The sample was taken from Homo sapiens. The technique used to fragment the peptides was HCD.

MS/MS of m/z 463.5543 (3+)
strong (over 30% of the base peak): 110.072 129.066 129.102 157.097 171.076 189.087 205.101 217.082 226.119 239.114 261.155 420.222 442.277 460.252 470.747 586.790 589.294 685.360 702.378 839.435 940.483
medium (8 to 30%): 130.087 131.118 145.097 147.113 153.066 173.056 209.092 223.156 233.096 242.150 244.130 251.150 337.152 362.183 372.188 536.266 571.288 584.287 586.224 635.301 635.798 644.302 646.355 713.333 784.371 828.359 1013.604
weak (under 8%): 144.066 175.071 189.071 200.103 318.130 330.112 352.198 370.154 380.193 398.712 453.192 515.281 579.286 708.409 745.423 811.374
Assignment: TDTMTHLEAQNK 99%
Modifications: none | Theoretical neutral mass: 1387.6402 Da | Precursor mass error: +0.6 ppm | Cleavages seen: 10 of 11 | Taxon: Homo sapiens | Neutral mass: 1387.641 Da
Explained peaks:
m/z 110.072: imm H
m/z 129.102: y1-18
m/z 130.087: y1-17
m/z 147.113: y1
m/z 189.087: a2
m/z 200.103: int AQ
m/z 205.101: int TM-28
m/z 217.082: b2
m/z 223.156: int HL-28
m/z 233.096: int TM
m/z 239.114: int TH
m/z 244.130: y2-17
m/z 251.150: int HL
m/z 261.155: y2
m/z 318.130: b3
m/z 352.198: int THL
m/z 362.183: int HLE-18
m/z 370.154: int MTH
m/z 372.188: y3-17
m/z 380.193: int HLE
m/z 420.222: y7^2
m/z 460.252: y4
m/z 470.747: y8^2
m/z 536.266: y9^2
m/z 571.288: y5-18
m/z 586.790: y10^2
m/z 589.294: y5
m/z 635.301: y11-18^2
m/z 635.798: y11-18^2 isotope
m/z 644.302: y11^2
m/z 702.378: y6
m/z 839.435: y7
m/z 940.483: y8